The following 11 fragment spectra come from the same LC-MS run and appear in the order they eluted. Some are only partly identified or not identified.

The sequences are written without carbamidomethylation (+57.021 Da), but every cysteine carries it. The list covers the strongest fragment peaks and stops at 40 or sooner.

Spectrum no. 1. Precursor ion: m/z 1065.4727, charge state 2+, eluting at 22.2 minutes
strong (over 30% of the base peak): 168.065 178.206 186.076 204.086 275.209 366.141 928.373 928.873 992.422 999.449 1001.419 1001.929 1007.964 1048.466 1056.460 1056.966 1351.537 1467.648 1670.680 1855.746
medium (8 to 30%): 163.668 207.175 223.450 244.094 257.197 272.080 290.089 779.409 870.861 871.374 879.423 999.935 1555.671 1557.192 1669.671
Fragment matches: no assignments
Likeliest peptide: unassigned

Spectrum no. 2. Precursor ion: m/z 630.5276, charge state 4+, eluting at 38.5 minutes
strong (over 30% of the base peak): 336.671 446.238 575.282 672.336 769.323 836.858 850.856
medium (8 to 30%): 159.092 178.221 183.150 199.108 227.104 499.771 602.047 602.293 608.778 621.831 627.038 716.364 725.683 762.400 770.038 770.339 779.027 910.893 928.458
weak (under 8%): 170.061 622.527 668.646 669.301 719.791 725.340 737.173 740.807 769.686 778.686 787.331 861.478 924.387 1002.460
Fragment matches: 446.238 (y4), 575.282 (y5 +E), 672.336 (y6 +P), 336.671 (y6++), 740.807 (b14++), 769.323 (b15++ +G), 850.856 (b16++ +Y), 924.387 (b17++ +F), 199.108 (internal PE-CO), 227.104 (internal PE)
Likeliest peptide: VTGCNTEHHCIGGGGYFPESSPR
Conf.: 0.90
Monoisotopic mass: 2518.0754 Da | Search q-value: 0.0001 | Species: Macaca mulatta | Order not shown by the fragments: V1-G14, S20-R23

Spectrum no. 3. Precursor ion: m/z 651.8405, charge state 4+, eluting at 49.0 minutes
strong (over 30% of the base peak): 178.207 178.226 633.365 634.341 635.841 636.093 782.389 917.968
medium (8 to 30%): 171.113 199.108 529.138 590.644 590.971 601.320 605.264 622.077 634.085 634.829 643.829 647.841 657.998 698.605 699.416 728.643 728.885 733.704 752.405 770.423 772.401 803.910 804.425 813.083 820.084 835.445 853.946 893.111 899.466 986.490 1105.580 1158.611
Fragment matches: 633.365 (y5), 770.423 (y6 +H), 899.466 (y7 +E), 590.644 (y15+++), 634.085 (y22++++), 835.445 (b8), 803.910 (b15++), 917.968 (b17++ +VE), 986.490 (b18++ +H), 657.998 (b18+++), 782.389 (b21+++ +PEF), 820.084 (b22+++ +L), 752.405 (y6-H2O), 635.841 (precursor-CH4SO++++), 634.341 (y22++++ 13C), 636.093 (precursor-CH4SO++++ 13C)
Likeliest peptide: APQGRVPEARPNSM[+15.9949]VVEHPEFLK
Conf.: 0.90
Monoisotopic mass: 2603.3278 Da | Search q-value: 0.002 | Species: Macaca mulatta | Order not shown by the fragments: P2-E8, A9-V15, P19-F21

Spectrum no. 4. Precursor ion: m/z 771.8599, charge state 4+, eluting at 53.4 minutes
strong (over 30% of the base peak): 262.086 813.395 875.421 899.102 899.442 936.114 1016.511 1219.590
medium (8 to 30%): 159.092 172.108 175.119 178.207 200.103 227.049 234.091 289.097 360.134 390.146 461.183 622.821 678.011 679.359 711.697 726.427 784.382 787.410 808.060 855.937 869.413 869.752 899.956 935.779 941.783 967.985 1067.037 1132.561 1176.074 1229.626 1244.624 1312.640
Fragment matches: 175.119 (y1 +R), 726.427 (y7), 1229.626 (y11), 787.410 (y14++ +SRT), 855.937 (y15++ +H), 967.985 (y17++ +HS), 1016.511 (y18++ +P), 678.011 (y18+++), 1067.037 (y19++ +T), 711.697 (y19+++), 1176.074 (y21++ +SM), 784.382 (y21+++), 1219.590 (y22++ +S), 813.395 (y22+++), 1312.640 (y23++ +W), 875.421 (y23+++), 899.102 (y24+++ +A), 941.783 (y25+++ +Q), 262.086 (b2 +TC), 390.146 (b3 +Q), 461.183 (b4 +A), 234.091 (a2), 172.108 (internal QA-CO), 200.103 (internal QA), 289.097 (internal CQ), 360.134 (internal CQA), 159.092 (immonium W), 899.442 (y24+++ 13C)
Likeliest peptide: TCQAWSSMTPHSHSRTPENYPNGGLIR
Conf.: 0.99
Monoisotopic mass: 3083.4090 Da | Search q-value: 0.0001 | Order not shown by the fragments: T1-C2, S7-M8, H11-S12, S14-T16, P17-Y20, P21-I26

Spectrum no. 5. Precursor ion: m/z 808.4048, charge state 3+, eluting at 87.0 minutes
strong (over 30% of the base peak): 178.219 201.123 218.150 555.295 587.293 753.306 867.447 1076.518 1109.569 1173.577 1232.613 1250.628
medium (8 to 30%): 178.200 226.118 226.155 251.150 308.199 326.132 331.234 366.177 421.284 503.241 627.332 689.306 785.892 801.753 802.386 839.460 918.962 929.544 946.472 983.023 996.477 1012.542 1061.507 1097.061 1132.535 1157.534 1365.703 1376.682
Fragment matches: 753.306 (y6), 1076.518 (y9 +PLL), 1173.577 (y10 +P), 587.293 (y10++), 366.177 (b3 +DHL), 503.241 (b4 +H), 867.447 (b8), 1250.628 (b12), 689.306 (y6-CH4SO), 802.386 (y7-CH4SO), 555.295 (y10-CH4SO++), 1232.613 (b12-H2O), 226.118 (internal PQ), 251.150 (internal HL), 308.199 (internal PPL), 421.284 (internal PPLL)
Likeliest peptide: DHLHGPPLPQGTPPLLPM[+15.9949]SCSR
Conf.: 0.90
Monoisotopic mass: 2422.1886 Da | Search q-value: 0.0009 | Order not shown by the fragments: D1-L3, G5-L8, P9-T12, P14-L16, P17-R22

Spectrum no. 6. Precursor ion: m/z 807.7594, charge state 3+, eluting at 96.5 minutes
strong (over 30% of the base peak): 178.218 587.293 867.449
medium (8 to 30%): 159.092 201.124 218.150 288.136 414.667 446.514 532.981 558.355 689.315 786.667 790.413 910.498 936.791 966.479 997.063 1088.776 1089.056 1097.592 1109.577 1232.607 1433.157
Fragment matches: no assignments
Likeliest peptide: no reliable match

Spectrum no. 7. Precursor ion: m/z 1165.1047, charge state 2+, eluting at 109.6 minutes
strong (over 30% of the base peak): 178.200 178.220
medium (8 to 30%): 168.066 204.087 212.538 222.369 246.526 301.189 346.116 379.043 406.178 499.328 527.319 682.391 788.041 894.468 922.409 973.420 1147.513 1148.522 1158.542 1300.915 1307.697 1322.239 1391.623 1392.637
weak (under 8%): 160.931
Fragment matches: no assignments
Likeliest peptide: none found

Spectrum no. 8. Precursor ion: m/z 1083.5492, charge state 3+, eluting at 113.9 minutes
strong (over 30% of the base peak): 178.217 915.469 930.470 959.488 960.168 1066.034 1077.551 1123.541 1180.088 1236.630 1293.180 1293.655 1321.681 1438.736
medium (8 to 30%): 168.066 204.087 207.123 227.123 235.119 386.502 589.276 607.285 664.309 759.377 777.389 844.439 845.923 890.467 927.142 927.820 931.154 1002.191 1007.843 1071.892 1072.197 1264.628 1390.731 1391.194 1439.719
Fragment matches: 844.439 (y15++), 915.469 (y17++ +AA), 1066.034 (y20++ +SVD), 1123.541 (y21++ +D), 1180.088 (y22++ +L), 1236.630 (y23++ +I), 1293.180 (y24++ +I), 1321.681 (y25++ +G), 1438.736 (y27++ +PH), 607.285 (b6), 664.309 (b7 +G), 777.389 (b8 +I), 890.467 (b9 +I), 589.276 (b6-H2O), 759.377 (b8-H2O), 845.923 (b17-H2O++), 1077.551 (precursor-H2O+++), 207.123 (internal PH-CO), 235.119 (internal PH)
Likeliest peptide: EVGSPHGIILDSVDAAFVCPGSSRLHIMAGR
Conf.: 0.90
Monoisotopic mass: 3247.6230 Da | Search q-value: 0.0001 | Order not shown by the fragments: E1-S4, P5-H6, S12-D14, F17-R31

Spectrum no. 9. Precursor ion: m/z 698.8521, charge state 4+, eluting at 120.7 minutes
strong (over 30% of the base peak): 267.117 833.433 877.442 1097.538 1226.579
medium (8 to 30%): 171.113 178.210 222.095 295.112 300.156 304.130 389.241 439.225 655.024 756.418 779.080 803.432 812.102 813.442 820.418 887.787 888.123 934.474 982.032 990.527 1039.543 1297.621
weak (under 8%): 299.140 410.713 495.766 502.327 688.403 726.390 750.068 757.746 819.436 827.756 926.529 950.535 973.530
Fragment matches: 820.418 (y6), 410.713 (y6++), 877.442 (y7 +G), 439.225 (y7++), 990.527 (y8 +I), 495.766 (y8++), 982.032 (y17++), 655.024 (y17+++), 1039.543 (y18++ +D), 726.390 (y19+++ +V), 750.068 (y20+++ +A), 779.080 (y21+++ +S), 833.433 (y22+++ +Y), 887.787 (y23+++ +Y), 295.112 (b2 +MY), 756.418 (y6-CH4SO), 813.442 (y7-CH4SO), 926.529 (y8-CH4SO), 267.117 (a2), 171.113 (internal AV), 888.123 (y23+++ 13C)
Likeliest peptide: MYYSAVDPTKDIFTGLIGPM[+15.9949]KICR
Conf.: 0.90
Monoisotopic mass: 2791.3747 Da | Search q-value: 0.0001 | Order not shown by the fragments: P8-L16, P19-R24

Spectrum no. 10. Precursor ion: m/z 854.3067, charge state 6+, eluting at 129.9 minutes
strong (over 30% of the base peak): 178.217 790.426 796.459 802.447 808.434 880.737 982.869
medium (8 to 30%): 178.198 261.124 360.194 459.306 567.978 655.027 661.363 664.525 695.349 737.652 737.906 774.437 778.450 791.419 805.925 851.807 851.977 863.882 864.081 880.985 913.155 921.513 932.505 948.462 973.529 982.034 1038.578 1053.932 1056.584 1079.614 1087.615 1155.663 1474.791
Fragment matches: no assignments
Likeliest peptide: unidentified

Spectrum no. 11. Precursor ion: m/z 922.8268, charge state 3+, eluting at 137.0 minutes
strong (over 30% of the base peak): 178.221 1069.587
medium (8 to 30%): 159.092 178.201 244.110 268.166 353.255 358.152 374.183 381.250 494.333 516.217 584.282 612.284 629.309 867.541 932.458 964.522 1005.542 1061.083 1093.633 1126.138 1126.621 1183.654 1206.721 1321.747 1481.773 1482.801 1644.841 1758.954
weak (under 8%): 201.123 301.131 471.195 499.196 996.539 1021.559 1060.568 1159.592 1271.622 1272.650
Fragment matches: 867.541 (y7), 1093.633 (y9 +PE), 1206.721 (y10 +L), 1321.747 (y11 +D), 1481.773 (y12 +C), 1644.841 (y13 +Y), 964.522 (y16++ +GLL), 1069.587 (y18++ +PI), 1126.138 (y19++ +I), 516.217 (b5), 629.309 (b6 +I), 1060.568 (y18-H2O++), 1061.083 (y18-NH3++), 499.196 (b5-NH3), 612.284 (b6-NH3), 244.110 (internal GW), 268.166 (internal PIG), 301.131 (internal WN), 358.152 (internal GWN), 381.250 (internal IPIG), 494.333 (internal PIGLL), 159.092 (immonium W)
Likeliest peptide: SAGWNIPIGLLYCDLPEPRKPLEK
Conf.: 0.90
Monoisotopic mass: 2765.4575 Da | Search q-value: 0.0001 | Order not shown by the fragments: S1-N5, P7-I8, G9-L11, P16-E17, P18-K24

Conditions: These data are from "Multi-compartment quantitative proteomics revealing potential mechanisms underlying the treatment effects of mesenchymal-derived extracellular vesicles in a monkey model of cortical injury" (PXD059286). The sample material stems from Macaca mulatta. Proteins were proteolysed with trypsin. Tandem mass spectra were obtained on Orbitrap Fusion Lumos by means of HCD fragmentation.